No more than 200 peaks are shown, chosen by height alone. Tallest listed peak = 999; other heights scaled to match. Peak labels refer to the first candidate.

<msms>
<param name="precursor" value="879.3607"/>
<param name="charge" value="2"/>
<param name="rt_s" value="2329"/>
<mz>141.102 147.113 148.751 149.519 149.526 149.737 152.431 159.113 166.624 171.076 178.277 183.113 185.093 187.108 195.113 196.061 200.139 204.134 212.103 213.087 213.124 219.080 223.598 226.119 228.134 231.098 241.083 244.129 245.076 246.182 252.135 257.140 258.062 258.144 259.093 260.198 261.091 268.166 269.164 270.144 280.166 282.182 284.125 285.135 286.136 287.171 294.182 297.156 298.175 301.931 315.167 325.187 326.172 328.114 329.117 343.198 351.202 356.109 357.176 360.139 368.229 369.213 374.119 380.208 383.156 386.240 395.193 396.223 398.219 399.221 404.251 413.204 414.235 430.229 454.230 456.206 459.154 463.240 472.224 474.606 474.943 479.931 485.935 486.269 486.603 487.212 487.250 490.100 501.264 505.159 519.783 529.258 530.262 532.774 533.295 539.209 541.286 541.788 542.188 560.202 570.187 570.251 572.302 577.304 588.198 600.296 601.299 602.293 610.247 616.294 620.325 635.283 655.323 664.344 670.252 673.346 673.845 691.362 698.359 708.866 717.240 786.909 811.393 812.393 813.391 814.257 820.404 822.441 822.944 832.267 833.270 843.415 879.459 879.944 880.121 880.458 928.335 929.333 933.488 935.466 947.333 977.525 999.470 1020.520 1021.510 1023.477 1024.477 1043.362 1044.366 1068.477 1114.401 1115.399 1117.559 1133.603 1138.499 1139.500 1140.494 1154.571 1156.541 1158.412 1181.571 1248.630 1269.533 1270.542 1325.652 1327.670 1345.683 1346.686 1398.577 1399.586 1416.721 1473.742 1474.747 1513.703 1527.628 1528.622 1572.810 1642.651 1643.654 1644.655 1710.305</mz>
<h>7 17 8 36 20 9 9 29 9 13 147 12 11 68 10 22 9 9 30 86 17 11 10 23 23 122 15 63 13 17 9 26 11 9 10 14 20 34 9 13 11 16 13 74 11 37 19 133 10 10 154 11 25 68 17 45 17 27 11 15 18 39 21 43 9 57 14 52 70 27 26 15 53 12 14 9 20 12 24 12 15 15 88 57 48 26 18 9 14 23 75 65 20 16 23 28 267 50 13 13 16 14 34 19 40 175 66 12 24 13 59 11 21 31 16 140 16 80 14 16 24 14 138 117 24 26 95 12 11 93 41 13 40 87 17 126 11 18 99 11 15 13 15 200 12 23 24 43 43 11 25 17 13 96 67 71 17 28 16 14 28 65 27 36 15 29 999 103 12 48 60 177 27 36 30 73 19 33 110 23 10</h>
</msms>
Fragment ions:
y2 231.10
y3 360.14
y8 947.33
b2 285.14
b3 398.22
b4 529.26
b5 600.30
b7 811.39
b9 1023.48
b10 1138.50
b11 1269.53
b12 1398.58
b13 1527.63
b14 1642.65
y2-H2O 213.09
y6-H2O 717.24
y7-H2O 832.27
y9-H2O 1043.36
b3-H2O 380.21
a2 257.14
a4 501.26
a5 572.30
a2 13C 258.14
b2 13C 286.14
b3 13C 399.22
b4 13C 530.26
b5 13C 601.30
b7 13C 812.39
b7 13C2 813.39
y7-H2O 13C 833.27
b9 13C 1024.48
y9-H2O 13C 1044.37
b10 13C 1139.50
b10 13C2 1140.49
b11 13C 1270.54
Best hit: HFIMAPNPDDMEEDP
Confidence: high
Other candidates: none in contention
Modifications: none; Elemental formula: C75H108N18O27S2; Mass error: -0.2 ppm; Intensity explained: 22%; Cleavages seen: 11 of 14; Order not fixed by the main ion series: H1-F2, P6-N7, P8-D9
Apparently also in the isolation window: VSVGAPDLSLEASEGSIK/2 at m/z 879.96, with y1 147.11, b2 187.11, y2 260.20, b4 343.20, y4 404.25, b5 414.24, y5 533.30, y6 620.33, y7 691.36, y8 820.40, y9 933.49, y10 1020.52, y11 1133.60, y12 1248.63, y13 1345.68, y14 1416.72, y15 1473.74, y16 1572.81

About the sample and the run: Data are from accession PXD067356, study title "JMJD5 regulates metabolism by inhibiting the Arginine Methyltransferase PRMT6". Organisms in this study: Homo sapiens and Mus musculus. Sample conditions: genotype: JMJD5 wild type. Digest: trypsin. The fragmentation method was HCD, and the measurements were made on Orbitrap Fusion Lumos.